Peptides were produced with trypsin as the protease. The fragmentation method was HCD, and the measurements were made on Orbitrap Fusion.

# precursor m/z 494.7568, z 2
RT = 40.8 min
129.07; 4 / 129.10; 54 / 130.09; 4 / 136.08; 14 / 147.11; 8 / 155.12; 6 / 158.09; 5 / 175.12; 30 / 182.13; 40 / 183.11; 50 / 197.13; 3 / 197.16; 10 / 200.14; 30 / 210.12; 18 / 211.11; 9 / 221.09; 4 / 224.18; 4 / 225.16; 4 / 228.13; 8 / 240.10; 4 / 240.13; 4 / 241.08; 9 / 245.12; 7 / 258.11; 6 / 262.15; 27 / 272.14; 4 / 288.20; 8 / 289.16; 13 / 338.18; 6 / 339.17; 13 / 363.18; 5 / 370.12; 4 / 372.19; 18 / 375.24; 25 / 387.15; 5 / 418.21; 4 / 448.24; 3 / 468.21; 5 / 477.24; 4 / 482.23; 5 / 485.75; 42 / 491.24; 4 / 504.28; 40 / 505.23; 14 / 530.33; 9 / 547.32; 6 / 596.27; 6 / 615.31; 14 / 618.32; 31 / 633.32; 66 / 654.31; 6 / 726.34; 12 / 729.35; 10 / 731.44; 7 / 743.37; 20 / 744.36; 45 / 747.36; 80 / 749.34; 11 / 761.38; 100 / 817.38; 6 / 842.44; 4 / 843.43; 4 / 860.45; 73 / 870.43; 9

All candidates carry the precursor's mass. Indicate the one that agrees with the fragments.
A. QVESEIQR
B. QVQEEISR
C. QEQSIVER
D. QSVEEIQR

It is B, QVQEEISR.

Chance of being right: 99%
Peak annotations:
158.09 → y1-NH3
175.12 → y1
200.14 → a2
210.12 → b2-H2O
211.11 → b2-NH3
228.13 → b2
240.10 → internal QE-H2O
245.12 → y2-NH3
258.11 → internal QE
262.15 → y2
338.18 → b3-H2O
339.17 → b3-NH3
372.19 → y6-H2O++
375.24 → y3
387.15 → internal QEE
468.21 → b4-NH3
485.75 → precursor-H2O++
504.28 → y4
596.27 → b5-H2O
615.31 → y5-H2O
633.32 → y5
743.37 → y6-H2O
744.36 → y6-NH3
761.38 → y6
842.44 → y7-H2O
843.43 → y7-NH3
860.45 → y7